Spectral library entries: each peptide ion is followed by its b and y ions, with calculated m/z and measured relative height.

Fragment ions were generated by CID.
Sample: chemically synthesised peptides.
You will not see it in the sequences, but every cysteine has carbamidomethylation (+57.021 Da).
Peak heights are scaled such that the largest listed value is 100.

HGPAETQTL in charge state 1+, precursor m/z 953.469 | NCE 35
292.140	2	b3
363.178	13	b4
462.256	2	y4
492.220	57	b5
593.268	30	b6
662.336	4	y6
721.326	82	b7
759.388	95	y7
816.410	100	y8
822.374	67	b8

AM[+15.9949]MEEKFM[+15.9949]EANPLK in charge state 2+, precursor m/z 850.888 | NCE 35
357.250	67	y3
471.293	33	y4
542.330	50	y5
608.205	33	b5
671.372	33	y6
672.767	17	b11^2+
721.293	17	b12^2+
736.300	17	b6
741.852	33	y12^2+
777.836	17	b13^2+
815.370	33	y13^2+
883.369	17	b7
965.476	100	y8
1030.404	17	b8
1093.571	50	y9
1159.447	50	b9
1222.614	33	y10
1230.484	33	b10
1344.527	50	b11
1351.656	17	y11

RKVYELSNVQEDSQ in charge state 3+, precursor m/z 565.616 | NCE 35
234.108	9	y2
338.692	2	b5^2+
349.135	5	y3
395.235	15	b6^2+
438.751	11	b7^2+
478.178	15	y4
495.772	10	b8^2+
545.306	79	b9^2+
547.335	2	b4
606.237	20	y5
609.336	75	b10^2+
673.857	38	b11^2+
705.305	3	y6
731.370	98	b12^2+
774.886	100	b13^2+
789.462	1	b6
819.348	2	y7
906.380	2	y8

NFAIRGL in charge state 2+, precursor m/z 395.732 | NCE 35
189.123	1	y2
262.119	48	b2
333.156	19	b3
338.711	6	y6^2+
345.224	9	y3
446.240	4	b4
458.309	31	y4
529.346	100	y5
602.341	1	b5
676.414	1	y6

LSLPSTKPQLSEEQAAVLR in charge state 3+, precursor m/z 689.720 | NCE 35
288.203	2	y2
314.207	1	b3
387.271	4	y3
458.309	7	y4
529.346	7	y5
533.319	1	b10^2+
558.306	2	y10^2+
599.340	1	b6
641.356	4	b12^2+
657.404	6	y6
670.862	7	y12^2+
705.877	1	b13^2+
727.435	2	b7
734.910	2	y13^2+
769.907	5	b14^2+
785.433	3	y14^2+
786.447	6	y7
805.425	6	b15^2+
828.949	6	y15^2+
840.944	6	b16^2+
877.476	100	y16^2+
890.478	6	b17^2+
915.489	2	y8
934.018	12	y17^2+
947.020	3	b18^2+
952.546	1	b9
977.534	6	y18^2+
1002.521	3	y9
1065.630	1	b10

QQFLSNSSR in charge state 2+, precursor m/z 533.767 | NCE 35
175.119	2	y1
257.124	4	b2
262.151	7	y2
349.183	14	y3
404.193	3	b3
405.709	15	y7^2+
463.226	23	y4
517.277	33	b4
550.258	100	y5
663.342	22	y6
805.384	2	b7
810.410	26	y7

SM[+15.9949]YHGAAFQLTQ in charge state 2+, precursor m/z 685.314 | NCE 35
235.075	1	b2
248.124	33	y2
361.208	17	y3
398.138	1	b3
441.184	10	b8^2+
486.749	2	y9^2+
489.267	24	y4
505.213	12	b9^2+
535.197	5	b4
561.755	28	b10^2+
568.280	7	y10^2+
592.218	2	b5
612.279	77	b11^2+
636.335	26	y5
641.798	9	y11^2+
663.255	22	b6
707.372	7	y6
734.293	24	b7
778.409	1	y7
835.431	5	y8
881.361	52	b8
972.490	1	y9
1009.420	57	b9
1122.504	100	b10
1135.553	5	y10
1223.551	85	b11

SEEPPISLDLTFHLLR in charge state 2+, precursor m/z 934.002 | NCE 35
401.287	1	y3
538.346	4	y4
653.314	4	b6
685.414	4	y5
712.917	3	y12^2+
740.346	3	b7
761.443	100	y13^2+
786.462	4	y6
825.964	3	y14^2+
853.430	3	b8
899.546	7	y7
968.457	1	b9
1014.573	8	y8
1081.541	1	b10
1127.657	7	y9
1182.589	1	b11
1214.689	14	y10
1424.826	4	y12
1466.716	1	b13
1521.879	2	y13
1692.884	1	b15

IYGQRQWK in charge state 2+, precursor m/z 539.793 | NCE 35
277.155	9	b2
333.192	8	y2
334.176	3	b3
373.209	2	y5^2+
401.720	47	y6^2+
461.251	2	y3
462.235	1	b4
466.741	4	b7^2+
483.251	100	y7^2+
617.352	8	y4
618.336	9	b5
745.410	5	y5
746.394	19	b6
802.432	81	y6
932.474	29	b7
965.495	10	y7

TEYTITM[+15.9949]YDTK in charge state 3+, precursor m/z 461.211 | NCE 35
147.113	11	y1
231.098	74	b2
248.160	11	y2
263.629	11	y4^2+
337.147	21	y5^2+
363.187	21	y3
387.671	100	y6^2+
394.161	16	b3
444.213	79	y7^2+
495.209	58	b4
526.251	79	y4
576.268	68	y9^2+
608.293	79	b5
640.789	21	y10^2+
673.286	47	y5
709.340	11	b6
774.334	53	y6
856.376	11	b7

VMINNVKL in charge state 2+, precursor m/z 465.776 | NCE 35
231.116	29	b2
260.197	8	y2
344.200	5	b3
350.721	3	y6^2+
359.265	2	y3
400.228	11	b7^2+
416.241	5	y7^2+
473.308	2	y4
572.286	2	b5
587.351	18	y5
671.354	15	b6
700.435	100	y6
799.449	10	b7
831.476	8	y7

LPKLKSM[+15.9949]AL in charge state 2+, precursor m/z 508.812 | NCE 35
203.139	3	y2
211.144	5	b2
226.665	4	b4^2+
339.239	6	b3
350.174	1	y3
403.744	51	y7^2+
407.746	3	b7^2+
437.206	4	y4
443.265	44	b8^2+
452.323	100	b4
565.301	8	y5
580.418	4	b5
678.385	16	y6
806.480	16	y7
814.486	2	b7
885.523	2	b8
903.533	4	y8

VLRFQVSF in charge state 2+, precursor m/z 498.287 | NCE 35
166.086	46	y1
213.160	5	b2
253.118	72	y2
258.668	2	b4^2+
322.698	2	b5^2+
352.187	15	y3
369.261	15	b3
372.232	16	b6^2+
392.211	8	y6^2+
415.748	95	b7^2+
448.753	5	y7^2+
480.245	65	y4
516.329	7	b4
627.314	13	y5
644.388	28	b5
743.456	100	b6
783.415	11	y6
830.488	68	b7
896.499	2	y7